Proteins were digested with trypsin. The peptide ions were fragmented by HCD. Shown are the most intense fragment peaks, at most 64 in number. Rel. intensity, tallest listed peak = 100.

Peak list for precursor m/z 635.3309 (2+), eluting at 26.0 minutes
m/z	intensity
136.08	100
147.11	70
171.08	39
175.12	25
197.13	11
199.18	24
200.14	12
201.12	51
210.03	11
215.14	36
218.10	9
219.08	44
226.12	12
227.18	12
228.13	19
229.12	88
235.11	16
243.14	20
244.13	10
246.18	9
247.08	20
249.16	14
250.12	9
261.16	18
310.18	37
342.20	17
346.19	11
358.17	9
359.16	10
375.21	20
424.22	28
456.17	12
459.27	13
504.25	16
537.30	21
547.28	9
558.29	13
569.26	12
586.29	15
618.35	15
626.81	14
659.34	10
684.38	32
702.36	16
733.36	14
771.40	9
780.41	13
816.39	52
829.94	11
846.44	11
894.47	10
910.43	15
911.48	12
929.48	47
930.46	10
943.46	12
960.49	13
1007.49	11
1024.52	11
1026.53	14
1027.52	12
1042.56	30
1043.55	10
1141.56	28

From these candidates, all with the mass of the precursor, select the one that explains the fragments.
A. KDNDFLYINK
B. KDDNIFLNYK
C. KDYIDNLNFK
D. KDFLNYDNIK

B, KDDNIFLNYK.

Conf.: 99%
Fragment assignments: imm. Y at 136.08, y1 at 147.11, b2-H2O at 226.12, b2 at 244.13, y2 at 310.18, b6-H2O++ at 358.17, b3 at 359.16, NIF internal at 375.21, y3 at 424.22, b4-NH3 at 456.17, y4 at 537.30, a5 at 558.29, b5-NH3 at 569.26, b5 at 586.29, parent-NH3++ at 626.81, y5 at 684.38, b6 at 733.36, b7 at 846.44, y7-NH3 at 894.47, b8-NH3 at 943.46, b8 at 960.49, y8 at 1026.53, y9 at 1141.56
Apparently also in the isolation window: VEILNNELGNR/2 at m/z 635.84, with y1 at 175.12, b2 at 229.12, b3 at 342.20, y3 at 346.19, y4 at 459.27, y6 at 702.36, y8 at 929.48